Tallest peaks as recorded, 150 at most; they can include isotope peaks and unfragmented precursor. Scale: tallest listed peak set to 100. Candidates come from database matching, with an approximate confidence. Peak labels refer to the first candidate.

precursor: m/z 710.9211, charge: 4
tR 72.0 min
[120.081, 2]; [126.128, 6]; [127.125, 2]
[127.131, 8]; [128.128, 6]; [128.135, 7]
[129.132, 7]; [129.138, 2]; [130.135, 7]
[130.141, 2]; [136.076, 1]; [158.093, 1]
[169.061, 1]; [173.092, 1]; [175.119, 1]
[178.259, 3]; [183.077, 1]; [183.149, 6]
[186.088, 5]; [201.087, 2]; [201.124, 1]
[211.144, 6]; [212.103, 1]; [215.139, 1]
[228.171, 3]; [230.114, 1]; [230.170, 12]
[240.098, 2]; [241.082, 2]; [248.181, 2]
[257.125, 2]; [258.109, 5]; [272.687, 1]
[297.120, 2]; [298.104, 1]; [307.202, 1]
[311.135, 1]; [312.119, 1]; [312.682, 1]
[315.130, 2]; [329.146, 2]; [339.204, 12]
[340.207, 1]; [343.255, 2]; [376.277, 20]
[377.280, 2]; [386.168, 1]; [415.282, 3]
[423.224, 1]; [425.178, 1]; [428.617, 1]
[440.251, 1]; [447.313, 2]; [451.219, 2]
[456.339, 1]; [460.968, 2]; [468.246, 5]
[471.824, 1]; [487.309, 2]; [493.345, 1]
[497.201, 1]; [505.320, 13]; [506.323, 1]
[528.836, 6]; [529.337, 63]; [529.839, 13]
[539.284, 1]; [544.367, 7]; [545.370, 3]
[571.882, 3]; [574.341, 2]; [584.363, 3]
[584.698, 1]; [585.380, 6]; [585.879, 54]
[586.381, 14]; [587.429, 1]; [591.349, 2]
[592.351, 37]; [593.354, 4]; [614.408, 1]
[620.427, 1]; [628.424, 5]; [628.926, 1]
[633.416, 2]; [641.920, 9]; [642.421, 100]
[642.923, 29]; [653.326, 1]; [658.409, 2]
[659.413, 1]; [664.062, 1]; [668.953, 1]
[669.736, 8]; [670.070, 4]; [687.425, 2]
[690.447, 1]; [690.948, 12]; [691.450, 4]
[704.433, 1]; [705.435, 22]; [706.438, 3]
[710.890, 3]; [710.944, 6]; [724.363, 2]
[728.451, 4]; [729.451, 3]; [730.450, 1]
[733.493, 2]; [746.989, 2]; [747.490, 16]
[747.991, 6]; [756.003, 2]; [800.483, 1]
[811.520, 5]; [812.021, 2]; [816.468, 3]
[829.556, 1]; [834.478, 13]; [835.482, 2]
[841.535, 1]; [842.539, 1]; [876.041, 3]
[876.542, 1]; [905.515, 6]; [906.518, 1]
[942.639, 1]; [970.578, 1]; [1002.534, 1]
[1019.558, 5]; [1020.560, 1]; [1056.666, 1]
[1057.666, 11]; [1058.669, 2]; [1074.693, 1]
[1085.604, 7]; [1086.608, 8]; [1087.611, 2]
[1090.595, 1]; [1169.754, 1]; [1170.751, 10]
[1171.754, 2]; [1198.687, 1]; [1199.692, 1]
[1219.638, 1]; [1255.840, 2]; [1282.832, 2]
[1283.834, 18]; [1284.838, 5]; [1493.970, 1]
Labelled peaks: 376.277 (y1), 505.320 (y2), 592.351 (y3), 705.435 (y4), 834.478 (y5), 905.515 (y6), 1019.558 (y7), 1090.595 (y8), 1219.638 (y9), 587.429 (b1), 829.556 (b3), 415.282 (b3++), 942.639 (b4), 471.824 (b4++), 1057.666 (b5), 529.337 (b5++), 1170.751 (b6), 585.879 (b6++), 1283.834 (b7), 642.421 (b7++), 690.948 (b8++), 1493.970 (b9), 747.490 (b9++), 811.520 (b10++), 876.041 (b11++), 487.309 (y2-H2O), 574.341 (y3-H2O), 687.425 (y4-H2O), 816.468 (y5-H2O), 1002.534 (y7-NH3), 633.416 (b7-H2O++), 1255.840 (a7), 158.093 (internal AN-CO), 173.092 (internal EA-CO), 183.077 (internal EA-H2O), 183.149 (internal LP-CO), 186.088 (internal AN), 201.087 (internal EA), 201.124 (internal LS), 211.144 (internal LP), 230.114 (internal QE-CO), 240.098 (internal QE-H2O), 257.125 (internal ANA), 258.109 (internal QE), 297.120 (internal EAN-H2O), 311.135 (internal QEA-H2O), 315.130 (internal EAN), 329.146 (internal QEA), 339.204 (internal PLQ), 386.168 (internal EANA), 468.246 (internal PLQE), 539.284 (internal PLQEA), 653.326 (internal PLQEAN), 230.170 (intact tag), 126.128 (reporter ion), 127.125 (reporter ion), 127.131 (reporter ion), 128.128 (reporter ion), 128.135 (reporter ion), 129.132 (reporter ion), 129.138 (reporter ion), 130.135 (reporter ion), 130.141 (reporter ion), 340.207 (internal PLQ M+1), 377.280 (y1 M+1), 506.323 (y2 M+1), 529.839 (b5++ M+1), 586.381 (b6++ M+1), 593.354 (y3 M+1), 642.923 (b7++ M+1), 691.450 (b8++ M+1), 706.438 (y4 M+1), 747.991 (b9++ M+1), 812.021 (b10++ M+1), 835.482 (y5 M+1), 876.542 (b11++ M+1), 906.518 (y6 M+1), 1020.560 (y7 M+1), 1058.669 (b5 M+1), 1171.754 (b6 M+1), 1284.838 (b7 M+1)
Assignment: [TMT6plex]-K[TMT6plex]LELDILPLQEANAELSEK[TMT6plex]
Match probability: 0.99
Modifications: a TMT 6/10/11-plex tag on the N-terminus, a TMT 6/10/11-plex tag on K1 and a TMT 6/10/11-plex tag on K19
Elemental formula: C119[13C]12H221N26[15N]3O39
Monoisotopic mass: 2839.6515 Da
Precursor error: +1.3 ppm
Share of listed intensity explained: 80%
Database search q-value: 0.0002
Observed mass: 2839.655 Da
Order not fixed by the main ion series: L2-E3

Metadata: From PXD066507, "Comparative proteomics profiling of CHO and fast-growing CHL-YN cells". The analysed material came from Cricetulus griseus. Experimental condition: tmt channels: CHO-K1-IgG cells, CHL-YN-IgG cells, lung tissue (triplicates); fraction: 12. enzyme=trypsin. Which instrument and fragmentation? Orbitrap Fusion Lumos and HCD.